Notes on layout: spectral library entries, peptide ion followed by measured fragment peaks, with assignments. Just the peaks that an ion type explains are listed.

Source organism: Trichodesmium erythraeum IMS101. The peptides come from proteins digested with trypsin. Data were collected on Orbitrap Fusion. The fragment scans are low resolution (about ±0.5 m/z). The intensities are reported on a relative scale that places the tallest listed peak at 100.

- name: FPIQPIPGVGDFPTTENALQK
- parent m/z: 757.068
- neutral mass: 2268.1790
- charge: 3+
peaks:
147.2 ... 16 (y1)
258.1 ... 26 (y2-NH3)
275.2 ... 22 (y2)
287.1 ... 17 (y5++)
469.2 ... 17 (b4-NH3)
486.2 ... 42 (b4)
487.3 ... 19 (b4 isotope)
501.2 ... 39 (y9++)
555.3 ... 18 (y5-H2O or a5)
556.2 ... 22 (y5-NH3)
573.3 ... 39 (y5)
574.3 ... 19 (y5 isotope)
583.3 ... 27 (b5)
668.4 ... 26 (a6)
696.4 ... 100 (b6)
697.4 ... 55 (b6 isotope)
702.3 ... 29 (y6)
803.5 ... 62 (y7)
850.4 ... 58 (b8)
886.4 ... 19 (y8-H2O)
904.4 ... 62 (y8)
905.5 ... 43 (y8 isotope)
983.5 ... 17 (y9-H2O)
1001.5 ... 96 (y9)
1002.4 ... 69 (y9 isotope)
1121.5 ... 42 (b11)
1122.5 ... 33 (b11 isotope)
1459.6 ... 28 (y14-NH3)
//
Estimated confidence: 99%

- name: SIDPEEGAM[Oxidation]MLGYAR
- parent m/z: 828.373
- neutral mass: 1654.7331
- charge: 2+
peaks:
173.2 ... 69 (a2)
201.1 ... 50 (b2)
246.1 ... 47 (y2)
413.1 ... 41 (b4)
466.1 ... 100 (y4)
579.2 ... 81 (y5)
580.3 ... 36 (y5 isotope)
670.6 ... 75 (y12++)
710.3 ... 66 (y6)
857.2 ... 73 (y7)
985.4 ... 50 (y9)
1114.4 ... 59 (y10)
1243.5 ... 39 (y11)
//
Estimated confidence: 85%
Alternative assignments: SIDPEEGAMM[Oxidation]LGYAR, 15%

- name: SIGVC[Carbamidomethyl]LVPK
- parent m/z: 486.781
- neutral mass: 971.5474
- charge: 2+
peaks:
129.2 ... 8 (y1-H2O)
147.1 ... 5 (y1)
173.1 ... 100 (a2)
201.1 ... 14 (b2)
226.2 ... 10 (y2-H2O)
244.1 ... 32 (y2)
258.1 ... 7 (b3)
339.2 ... 17 (b4-H2O)
343.2 ... 7 (y3)
616.4 ... 7 (y5)
772.4 ... 21 (y7)
773.4 ... 12 (y7 isotope)
//
Estimated confidence: 99%

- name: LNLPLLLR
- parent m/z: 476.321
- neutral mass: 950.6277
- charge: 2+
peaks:
158.0 ... 6 (y1-NH3)
175.1 ... 11 (y1)
200.1 ... 8 (a2)
211.1 ... 22 (b2-NH3)
228.1 ... 40 (b2)
288.2 ... 6 (y2)
313.1 ... 4 (a3)
324.2 ... 12 (b3-NH3)
384.2 ... 3 (y3-NH3)
401.2 ... 5 (y3)
421.2 ... 3 (b4-NH3)
514.3 ... 19 (y4)
515.4 ... 4 (y4 isotope)
594.4 ... 5 (y5-NH3)
611.4 ... 100 (y5)
724.5 ... 21 (y6)
725.5 ... 12 (y6 isotope)
838.5 ... 6 (y7)
//
Estimated confidence: 99%